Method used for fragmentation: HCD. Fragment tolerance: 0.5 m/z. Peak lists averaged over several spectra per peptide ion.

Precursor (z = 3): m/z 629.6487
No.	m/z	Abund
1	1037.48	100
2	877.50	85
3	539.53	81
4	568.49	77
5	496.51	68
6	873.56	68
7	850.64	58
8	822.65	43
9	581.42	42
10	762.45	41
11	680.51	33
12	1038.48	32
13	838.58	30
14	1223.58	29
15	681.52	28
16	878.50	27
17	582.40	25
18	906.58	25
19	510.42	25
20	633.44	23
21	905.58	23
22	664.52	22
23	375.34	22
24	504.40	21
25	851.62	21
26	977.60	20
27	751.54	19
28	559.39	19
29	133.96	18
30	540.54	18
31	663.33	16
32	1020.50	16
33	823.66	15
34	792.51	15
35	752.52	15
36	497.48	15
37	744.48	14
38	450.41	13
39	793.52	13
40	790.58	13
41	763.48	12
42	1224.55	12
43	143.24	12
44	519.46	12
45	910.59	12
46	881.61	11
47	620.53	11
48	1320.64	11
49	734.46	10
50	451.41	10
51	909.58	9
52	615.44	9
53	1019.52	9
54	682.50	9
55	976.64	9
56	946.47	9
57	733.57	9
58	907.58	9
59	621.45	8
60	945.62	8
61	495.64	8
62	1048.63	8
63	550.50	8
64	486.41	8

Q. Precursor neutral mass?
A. It is 1885.924 Da, since (m/z − 1.00728) × 3 gives that value.

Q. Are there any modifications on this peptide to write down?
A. Yes. Modification list: carbamidomethylation on C8.

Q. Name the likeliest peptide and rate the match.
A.
* RLILAPWC(cam)DEEEVEK | 99%

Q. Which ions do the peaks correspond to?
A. 375.34 is y3; 486.41 is y4-H2O; 496.51 is b4; 497.48 is b4 13C; 504.40 is y4; 510.42 is y8-H2O^2+; 519.46 is y8^2+; 539.53 is a5; 550.50 is b5-NH3; 615.44 is y5-H2O; 633.44 is y5; 664.52 is b6; 762.45 is y6; 763.48 is y6 13C; 850.64 is b7; 851.62 is b7 13C; 877.50 is y7; 878.50 is y7 13C; 1019.52 is y8-H2O; 1020.50 is y8-NH3; 1037.48 is y8; 1038.48 is y8 13C; 1223.58 is y9; 1224.55 is y9 13C; 1320.64 is y10

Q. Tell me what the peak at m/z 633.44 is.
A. The m/z 633.44 peak is y5, meaning the last 5 residues (EEVEK), charge 1+.

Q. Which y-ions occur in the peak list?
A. y3, y4, y5, y6, y7, y8, y9 and y10.

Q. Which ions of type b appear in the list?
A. b4, b6 and b7.